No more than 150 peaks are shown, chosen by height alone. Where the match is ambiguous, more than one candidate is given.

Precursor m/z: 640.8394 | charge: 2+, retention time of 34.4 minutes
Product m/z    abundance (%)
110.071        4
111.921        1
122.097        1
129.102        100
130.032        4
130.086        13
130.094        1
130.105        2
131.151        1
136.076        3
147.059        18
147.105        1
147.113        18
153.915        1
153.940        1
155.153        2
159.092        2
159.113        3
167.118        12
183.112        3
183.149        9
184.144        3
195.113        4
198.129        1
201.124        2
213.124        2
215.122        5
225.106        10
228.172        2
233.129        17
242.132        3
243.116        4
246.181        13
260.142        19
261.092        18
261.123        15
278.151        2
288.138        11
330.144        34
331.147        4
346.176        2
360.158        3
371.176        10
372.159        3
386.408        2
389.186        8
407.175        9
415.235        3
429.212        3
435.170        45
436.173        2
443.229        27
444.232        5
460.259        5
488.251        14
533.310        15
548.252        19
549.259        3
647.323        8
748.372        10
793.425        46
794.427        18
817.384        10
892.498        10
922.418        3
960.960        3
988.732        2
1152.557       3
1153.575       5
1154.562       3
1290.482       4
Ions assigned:
y1+ 147.113
y2+ 246.181
y4+ 533.310
y6+ 793.425
y7+ 892.498
b2+ 260.142
b3+ 389.186
b4+ 488.251
b6+ 748.372
b7+ 922.418
y1-H2O+ 129.102
y1-NH3+ 130.086
y2-H2O+ 228.172
b2-H2O+ 242.132
b2-NH3+ 243.116
b3-H2O+ 371.176
b3-NH3+ 372.159
a4+ 460.259
MEV internal 360.158
PYC[Propionamide] internal 435.170
PYC[Propionamide]I internal 548.252
PYC[Propionamide]IV internal 647.323
Imm-Y 136.076
PYC[Propionamide] internal iso1 436.173
PYC[Propionamide]I internal iso1 549.259
y6+ iso1 794.427
Likeliest peptide: KMEVPYC[Propionamide]IVK
Assignment confidence: 0.90
Not ruled out: nothing close
Modified residues: propionamide on C7
Monoisotopic mass: 1279.6669 Da
Error: -2.0 ppm
Share of listed intensity explained: 59%

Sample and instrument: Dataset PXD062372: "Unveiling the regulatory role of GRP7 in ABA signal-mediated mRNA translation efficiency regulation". The sample is from Arabidopsis thaliana. Conditions of this sample: material: seedlings, 3 days old; strain: Col-0; genotype: pACTIN2::FLAG-eL18y transgenic; extract: anti-FLAG immunoprecipitate; method: in-gel digest, nanoLC-MS/MS Q Exactive. The peptides come from proteins digested with trypsin. The fragments were produced by HCD.